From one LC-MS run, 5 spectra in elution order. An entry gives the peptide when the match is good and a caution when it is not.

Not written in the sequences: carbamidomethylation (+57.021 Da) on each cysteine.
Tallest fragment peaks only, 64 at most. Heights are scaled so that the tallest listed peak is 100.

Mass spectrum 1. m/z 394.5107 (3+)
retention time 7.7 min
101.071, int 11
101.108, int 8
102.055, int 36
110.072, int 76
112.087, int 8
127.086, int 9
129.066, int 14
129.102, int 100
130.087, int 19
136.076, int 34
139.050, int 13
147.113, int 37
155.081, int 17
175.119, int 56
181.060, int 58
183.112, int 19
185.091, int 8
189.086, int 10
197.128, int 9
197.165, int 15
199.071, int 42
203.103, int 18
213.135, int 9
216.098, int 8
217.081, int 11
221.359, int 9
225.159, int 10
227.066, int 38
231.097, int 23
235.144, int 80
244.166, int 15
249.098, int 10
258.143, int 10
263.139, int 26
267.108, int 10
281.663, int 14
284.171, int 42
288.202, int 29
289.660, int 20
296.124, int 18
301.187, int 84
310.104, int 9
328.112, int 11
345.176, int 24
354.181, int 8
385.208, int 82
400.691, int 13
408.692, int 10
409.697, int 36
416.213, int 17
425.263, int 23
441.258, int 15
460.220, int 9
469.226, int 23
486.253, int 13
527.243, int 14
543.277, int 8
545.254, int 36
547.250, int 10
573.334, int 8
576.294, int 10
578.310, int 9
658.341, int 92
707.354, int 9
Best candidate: EDTEEH[+15.9949]HLR 0.50 / EDTEEHH[+15.9949]LR 0.20
The peaks do not settle the modification site.
Neutral mass: 1180.510 Da
Peak assignments (best match): 110.072: immonium H, 175.119: y1, 227.066: b2-H2O, 409.697: y6-H2O++, 102.055: a1, 288.202: y2, 345.176: y5-H2O++, 425.263: y3, 469.226: y7++, 289.660: y4++, 217.081: a2, 328.112: b3-H2O, 578.310: y4, 213.135: y3++, 707.354: y5, 460.220: y7-H2O++, 112.087: immonium R-NH3, 354.181: y5++

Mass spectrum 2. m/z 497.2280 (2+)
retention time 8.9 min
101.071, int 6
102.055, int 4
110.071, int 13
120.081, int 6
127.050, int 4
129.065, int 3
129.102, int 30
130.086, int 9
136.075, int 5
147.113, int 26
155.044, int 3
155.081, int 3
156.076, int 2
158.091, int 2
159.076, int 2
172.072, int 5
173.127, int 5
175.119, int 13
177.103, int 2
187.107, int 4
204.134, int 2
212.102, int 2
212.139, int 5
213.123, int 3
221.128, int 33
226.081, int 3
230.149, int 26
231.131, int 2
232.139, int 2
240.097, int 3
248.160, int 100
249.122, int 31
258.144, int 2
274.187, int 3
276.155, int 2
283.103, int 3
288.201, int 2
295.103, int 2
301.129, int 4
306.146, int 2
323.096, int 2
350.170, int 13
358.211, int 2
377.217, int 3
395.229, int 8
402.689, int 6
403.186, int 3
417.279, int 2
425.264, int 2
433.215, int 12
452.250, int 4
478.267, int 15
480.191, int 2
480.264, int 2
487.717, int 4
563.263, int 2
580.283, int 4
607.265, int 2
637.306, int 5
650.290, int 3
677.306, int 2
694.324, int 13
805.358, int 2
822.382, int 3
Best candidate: GNQGGFGNSR 0.99
Chemical formula: C39H60N16O15
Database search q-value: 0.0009
Organism: Homo sapiens
Neutral mass: 992.441 Da
Peak assignments: 694.324: y7, 175.119: y1, 433.215: y4, 402.689: y8-H2O++, 101.071: immonium Q, 120.081: immonium F, 172.072: b2, 637.306: y6, 580.283: y5, 283.103: b3-NH3, 155.044: b2-NH3, 822.382: y8, 403.186: y8-NH3++, 805.358: y8-NH3, 677.306: y7-NH3, 158.091: y1-NH3

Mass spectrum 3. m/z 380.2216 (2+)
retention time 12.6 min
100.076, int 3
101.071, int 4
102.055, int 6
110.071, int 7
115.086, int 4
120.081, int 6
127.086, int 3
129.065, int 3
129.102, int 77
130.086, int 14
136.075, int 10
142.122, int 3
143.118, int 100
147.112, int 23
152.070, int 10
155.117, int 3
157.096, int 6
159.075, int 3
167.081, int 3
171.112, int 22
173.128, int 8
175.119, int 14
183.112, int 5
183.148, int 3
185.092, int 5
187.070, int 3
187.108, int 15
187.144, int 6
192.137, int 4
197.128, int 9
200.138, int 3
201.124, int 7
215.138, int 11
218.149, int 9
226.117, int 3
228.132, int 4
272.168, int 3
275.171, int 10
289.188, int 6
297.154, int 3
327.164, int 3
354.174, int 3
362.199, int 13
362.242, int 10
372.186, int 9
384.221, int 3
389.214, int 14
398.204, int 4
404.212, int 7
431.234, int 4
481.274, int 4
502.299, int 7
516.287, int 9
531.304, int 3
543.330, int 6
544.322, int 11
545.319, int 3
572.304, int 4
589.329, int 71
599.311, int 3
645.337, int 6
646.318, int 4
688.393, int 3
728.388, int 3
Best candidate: AVSLNGAK 0.99
Chemical formula: C32H58N10O11
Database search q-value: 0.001
Organism: Homo sapiens
Neutral mass: 758.429 Da
Peak assignments: 143.118: a2, 129.102: y1-H2O, 589.329: y6, 147.112: y1, 171.112: b2, 187.108: internal VS, 389.214: y4, 130.086: y1-NH3, 275.171: y3, 218.149: y2, 372.186: y4-NH3, 502.299: y5, 201.124: y2-NH3, 101.071: internal GA-CO, 572.304: y6-NH3, 228.132: internal LN, 129.065: internal GA, 688.393: y7, 200.138: y2-H2O

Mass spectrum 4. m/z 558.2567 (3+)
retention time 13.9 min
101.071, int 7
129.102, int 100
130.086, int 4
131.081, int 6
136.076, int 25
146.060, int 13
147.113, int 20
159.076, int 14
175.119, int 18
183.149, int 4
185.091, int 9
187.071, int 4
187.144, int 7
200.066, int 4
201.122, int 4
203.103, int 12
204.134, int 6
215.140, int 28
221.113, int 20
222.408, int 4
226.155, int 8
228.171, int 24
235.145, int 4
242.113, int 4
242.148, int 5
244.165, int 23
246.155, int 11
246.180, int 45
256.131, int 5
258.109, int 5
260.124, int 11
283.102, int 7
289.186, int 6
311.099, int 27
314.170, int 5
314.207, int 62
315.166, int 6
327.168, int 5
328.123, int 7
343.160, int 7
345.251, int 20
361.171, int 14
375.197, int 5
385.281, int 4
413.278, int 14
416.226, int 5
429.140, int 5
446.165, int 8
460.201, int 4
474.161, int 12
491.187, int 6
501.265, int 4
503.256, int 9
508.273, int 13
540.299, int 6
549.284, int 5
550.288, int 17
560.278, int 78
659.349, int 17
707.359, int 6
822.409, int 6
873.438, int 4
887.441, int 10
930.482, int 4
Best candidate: TAGAVTQCYRDM[+15.9949]GAR 0.35 / GEPGWVTIHGM[+15.9949]AGCGK 0.05
Different peptides fit this precursor.
Neutral mass: 1671.748 Da
Peak assignments (best match): 136.076: immonium Y, 175.119: y1, 361.171: y6++, 246.155: y2, 101.071: immonium Q, 501.265: b6

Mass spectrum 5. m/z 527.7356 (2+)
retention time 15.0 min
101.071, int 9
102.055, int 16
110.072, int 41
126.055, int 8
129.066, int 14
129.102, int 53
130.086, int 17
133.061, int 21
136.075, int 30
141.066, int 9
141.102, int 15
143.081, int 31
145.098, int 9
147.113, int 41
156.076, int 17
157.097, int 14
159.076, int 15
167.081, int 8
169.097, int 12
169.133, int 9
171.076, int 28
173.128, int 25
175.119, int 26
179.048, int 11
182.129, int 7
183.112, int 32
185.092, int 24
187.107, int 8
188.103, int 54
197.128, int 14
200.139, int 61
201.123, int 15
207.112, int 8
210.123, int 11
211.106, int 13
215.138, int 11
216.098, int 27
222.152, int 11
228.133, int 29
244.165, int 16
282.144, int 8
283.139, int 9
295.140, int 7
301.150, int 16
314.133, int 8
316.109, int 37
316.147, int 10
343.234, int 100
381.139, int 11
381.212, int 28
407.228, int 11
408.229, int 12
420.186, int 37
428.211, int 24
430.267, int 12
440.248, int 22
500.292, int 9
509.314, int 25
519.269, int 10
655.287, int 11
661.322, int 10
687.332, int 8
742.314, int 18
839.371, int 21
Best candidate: NTPSEPIHC 0.98
Chemical formula: C43H67N13O16S
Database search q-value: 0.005
Organism: Homo sapiens
Neutral mass: 1053.457 Da
Peak assignments: 188.103: a2, 110.072: immonium H, 420.186: y7++, 316.109: y2, 216.098: b2, 839.371: y7, 742.314: y6, 102.055: immonium E, 655.287: y5, 179.048: y1, 314.133: internal PSE, 295.140: b3-H2O

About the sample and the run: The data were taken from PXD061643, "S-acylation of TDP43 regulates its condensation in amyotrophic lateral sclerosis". The biological material was derived from Homo sapiens. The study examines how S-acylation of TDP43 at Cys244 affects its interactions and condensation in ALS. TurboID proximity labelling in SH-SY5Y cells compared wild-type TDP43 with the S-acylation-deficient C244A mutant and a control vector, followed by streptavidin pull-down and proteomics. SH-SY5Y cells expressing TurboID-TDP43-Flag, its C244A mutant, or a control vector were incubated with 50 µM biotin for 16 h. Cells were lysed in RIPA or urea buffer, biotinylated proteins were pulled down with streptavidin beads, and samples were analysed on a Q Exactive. Sample conditions: strain: SH-SY5Y; material: cells; genotype: TurboID-TDP43 wild type; extract: streptavidin pull-down. Proteolysis was carried out with trypsin. These are HCD spectra acquired on Q Exactive.